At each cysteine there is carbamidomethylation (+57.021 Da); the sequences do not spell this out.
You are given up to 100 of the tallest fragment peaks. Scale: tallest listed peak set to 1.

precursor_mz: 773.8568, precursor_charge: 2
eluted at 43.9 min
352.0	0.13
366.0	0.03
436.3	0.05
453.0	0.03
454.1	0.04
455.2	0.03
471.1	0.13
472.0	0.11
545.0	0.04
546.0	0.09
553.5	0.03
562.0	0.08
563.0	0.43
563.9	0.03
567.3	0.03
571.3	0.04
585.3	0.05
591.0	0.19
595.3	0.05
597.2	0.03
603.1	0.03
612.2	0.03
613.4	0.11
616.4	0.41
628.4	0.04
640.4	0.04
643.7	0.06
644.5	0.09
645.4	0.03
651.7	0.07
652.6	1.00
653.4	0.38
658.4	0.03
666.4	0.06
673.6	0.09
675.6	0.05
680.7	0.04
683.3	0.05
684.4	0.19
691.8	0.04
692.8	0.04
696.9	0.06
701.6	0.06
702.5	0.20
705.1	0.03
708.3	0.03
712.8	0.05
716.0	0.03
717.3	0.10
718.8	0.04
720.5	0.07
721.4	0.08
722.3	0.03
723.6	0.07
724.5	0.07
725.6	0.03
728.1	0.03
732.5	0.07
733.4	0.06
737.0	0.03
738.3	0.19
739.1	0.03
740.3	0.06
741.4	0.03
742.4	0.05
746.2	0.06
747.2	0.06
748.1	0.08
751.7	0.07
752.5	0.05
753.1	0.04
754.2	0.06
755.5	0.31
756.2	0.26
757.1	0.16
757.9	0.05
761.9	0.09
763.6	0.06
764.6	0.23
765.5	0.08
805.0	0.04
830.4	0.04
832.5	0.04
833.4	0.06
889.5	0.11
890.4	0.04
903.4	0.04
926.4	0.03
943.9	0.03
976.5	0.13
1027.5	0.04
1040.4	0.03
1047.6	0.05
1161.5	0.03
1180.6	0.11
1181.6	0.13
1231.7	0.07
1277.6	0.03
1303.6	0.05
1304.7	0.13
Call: ADEPSASGDPLAMASK, 0.99
Modifications: none
Chemical formula: C63H103N17O26S
Error: +0.6 ppm
Intensity explained: 18%
Precursor neutral mass: 1545.699 Da
Order taken from the database: D2-E3, P4-S5, P10-L11, M13-K16
Assigned peaks:
y4 436.3
y7 +PLA 717.3
y8 +D 832.5
y9 +G 889.5
y10 +S 976.5
y11 +A 1047.6
y13 +PS 1231.7
y13++ 616.4
y15++ +DE 738.3
b6 571.3
b7 +S 658.4
b9 +GD 830.4
b11 +PL 1040.4
b7-H2O 640.4
p-H2O++ 764.6
y9 M+1 890.4

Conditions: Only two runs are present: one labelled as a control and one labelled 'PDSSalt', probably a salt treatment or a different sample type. Digest: trypsin. Spectra were acquired by CID fragmentation. MS2 resolution: low (0.5 m/z tolerance).